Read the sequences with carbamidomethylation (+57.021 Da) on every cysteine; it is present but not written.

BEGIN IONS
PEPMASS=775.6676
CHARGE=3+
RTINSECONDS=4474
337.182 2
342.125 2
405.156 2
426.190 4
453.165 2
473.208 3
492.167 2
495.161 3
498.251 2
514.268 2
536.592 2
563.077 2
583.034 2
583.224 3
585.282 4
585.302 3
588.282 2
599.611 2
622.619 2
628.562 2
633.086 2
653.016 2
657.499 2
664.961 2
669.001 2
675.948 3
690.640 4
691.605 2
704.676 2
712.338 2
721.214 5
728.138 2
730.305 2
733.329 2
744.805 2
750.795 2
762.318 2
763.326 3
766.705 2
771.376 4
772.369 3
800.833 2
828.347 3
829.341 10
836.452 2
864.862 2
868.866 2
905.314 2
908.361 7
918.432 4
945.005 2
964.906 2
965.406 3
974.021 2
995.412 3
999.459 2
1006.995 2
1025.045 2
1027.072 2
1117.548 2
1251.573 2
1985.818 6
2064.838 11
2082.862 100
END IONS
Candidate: ELPGLCGNYCQDFWLHCR (prob. 90%)
Molecular formula: C101H145N29O29S3; Precursor error: -5.0 ppm; Bond coverage: 8 of 17; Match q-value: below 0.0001; Precursor neutral mass: 2323.981 Da
Fragment assignments:
2082.862  y16+
2064.838  y16-H2O+
908.361  y13++
1985.818  y15+
771.376  y5+
918.432  y6+
585.302  y4+
965.406  y14++ M+1
828.347  y12++
964.906  y14++

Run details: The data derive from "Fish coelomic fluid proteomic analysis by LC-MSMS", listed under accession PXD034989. Digest: trypsin. MS/MS acquired on timsTOF Pro.